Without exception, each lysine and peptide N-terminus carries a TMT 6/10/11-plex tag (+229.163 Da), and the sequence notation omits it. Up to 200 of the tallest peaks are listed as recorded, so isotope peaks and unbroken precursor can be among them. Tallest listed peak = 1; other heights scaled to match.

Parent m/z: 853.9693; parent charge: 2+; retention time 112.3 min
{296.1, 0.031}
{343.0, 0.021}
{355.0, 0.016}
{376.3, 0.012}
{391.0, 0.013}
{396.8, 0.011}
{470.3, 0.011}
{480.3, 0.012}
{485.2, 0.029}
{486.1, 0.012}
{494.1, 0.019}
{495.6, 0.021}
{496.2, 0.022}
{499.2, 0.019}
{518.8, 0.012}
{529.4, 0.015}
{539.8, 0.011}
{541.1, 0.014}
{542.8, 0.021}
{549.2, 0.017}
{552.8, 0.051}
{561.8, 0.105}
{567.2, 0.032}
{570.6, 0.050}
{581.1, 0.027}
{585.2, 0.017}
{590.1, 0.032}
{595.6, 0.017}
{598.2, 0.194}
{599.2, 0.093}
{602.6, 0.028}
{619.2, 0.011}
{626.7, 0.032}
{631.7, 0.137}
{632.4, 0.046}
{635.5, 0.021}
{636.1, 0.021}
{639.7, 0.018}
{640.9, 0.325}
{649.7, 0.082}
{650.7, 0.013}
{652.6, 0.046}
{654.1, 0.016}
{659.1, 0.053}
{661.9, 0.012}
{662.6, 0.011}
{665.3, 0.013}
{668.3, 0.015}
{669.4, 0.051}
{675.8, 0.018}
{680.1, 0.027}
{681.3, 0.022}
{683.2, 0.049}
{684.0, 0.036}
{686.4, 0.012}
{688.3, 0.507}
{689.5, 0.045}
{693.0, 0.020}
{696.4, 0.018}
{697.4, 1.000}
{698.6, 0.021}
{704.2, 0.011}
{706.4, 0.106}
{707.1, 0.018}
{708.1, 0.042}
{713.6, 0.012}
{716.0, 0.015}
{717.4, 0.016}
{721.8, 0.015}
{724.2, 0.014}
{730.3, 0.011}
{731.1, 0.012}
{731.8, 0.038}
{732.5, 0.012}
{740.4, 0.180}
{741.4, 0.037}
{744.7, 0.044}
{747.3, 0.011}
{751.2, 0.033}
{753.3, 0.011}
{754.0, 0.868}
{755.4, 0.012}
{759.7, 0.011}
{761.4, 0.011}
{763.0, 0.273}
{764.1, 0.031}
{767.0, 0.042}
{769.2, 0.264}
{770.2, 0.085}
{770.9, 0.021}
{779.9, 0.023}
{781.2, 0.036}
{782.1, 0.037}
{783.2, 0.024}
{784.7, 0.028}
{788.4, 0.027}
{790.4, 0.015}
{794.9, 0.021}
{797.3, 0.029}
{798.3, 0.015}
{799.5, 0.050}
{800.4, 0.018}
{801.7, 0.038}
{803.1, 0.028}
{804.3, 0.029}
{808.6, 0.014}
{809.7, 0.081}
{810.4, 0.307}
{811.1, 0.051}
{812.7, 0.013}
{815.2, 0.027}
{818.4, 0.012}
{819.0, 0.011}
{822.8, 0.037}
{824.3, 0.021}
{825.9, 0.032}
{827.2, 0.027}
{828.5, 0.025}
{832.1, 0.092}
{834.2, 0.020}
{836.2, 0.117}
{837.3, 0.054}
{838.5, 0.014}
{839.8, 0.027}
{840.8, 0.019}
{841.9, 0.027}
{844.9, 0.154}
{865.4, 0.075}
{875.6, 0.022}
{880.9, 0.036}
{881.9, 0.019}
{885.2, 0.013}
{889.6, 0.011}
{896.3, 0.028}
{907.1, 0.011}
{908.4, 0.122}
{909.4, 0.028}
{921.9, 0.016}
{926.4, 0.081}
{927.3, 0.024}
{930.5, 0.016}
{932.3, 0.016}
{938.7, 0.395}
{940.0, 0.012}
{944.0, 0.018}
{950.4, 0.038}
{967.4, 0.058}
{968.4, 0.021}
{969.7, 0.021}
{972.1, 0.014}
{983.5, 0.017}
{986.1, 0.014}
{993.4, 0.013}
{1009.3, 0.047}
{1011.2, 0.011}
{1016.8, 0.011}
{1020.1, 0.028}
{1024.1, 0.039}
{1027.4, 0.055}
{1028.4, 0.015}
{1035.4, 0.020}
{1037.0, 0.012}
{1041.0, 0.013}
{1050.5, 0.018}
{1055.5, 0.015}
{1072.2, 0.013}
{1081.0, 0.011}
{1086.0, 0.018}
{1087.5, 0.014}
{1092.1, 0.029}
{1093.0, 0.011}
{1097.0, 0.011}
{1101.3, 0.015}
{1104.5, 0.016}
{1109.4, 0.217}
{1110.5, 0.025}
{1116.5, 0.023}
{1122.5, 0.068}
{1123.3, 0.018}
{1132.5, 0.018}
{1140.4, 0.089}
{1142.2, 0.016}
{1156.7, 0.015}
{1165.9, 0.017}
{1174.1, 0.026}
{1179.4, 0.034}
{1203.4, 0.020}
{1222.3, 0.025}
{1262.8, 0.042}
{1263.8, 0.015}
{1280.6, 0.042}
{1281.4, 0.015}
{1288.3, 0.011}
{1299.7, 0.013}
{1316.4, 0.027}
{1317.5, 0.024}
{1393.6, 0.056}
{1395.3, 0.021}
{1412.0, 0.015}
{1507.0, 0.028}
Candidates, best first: {"LAALPENPPAIDWA": "45%", "another sequence or form": "55%"}
Precursor neutral mass: 1705.924 Da
Ions assigned: 343.0 = b(1) | 485.2 = b(3) | 486.1 = b(3)+i | 598.2 = b(4) | 599.2 = b(4)+i | 751.2 = y(7)-H2O | 769.2 = y(7) | 770.2 = y(7)+i | 824.3 = b(6) | 844.9 = parent-H2O^2 | 865.4 = y(8)-H2O | 938.7 = b(7) | 1109.4 = y(10) | 1110.5 = y(10)+i

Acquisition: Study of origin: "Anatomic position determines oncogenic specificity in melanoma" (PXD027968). Sample organism: Homo sapiens. Digestion protease: trypsin. The peptide ions were fragmented by CID; the mass spectrometer was Orbitrap Fusion Lumos. Fragment masses are of low resolution, good to about 0.5 m/z.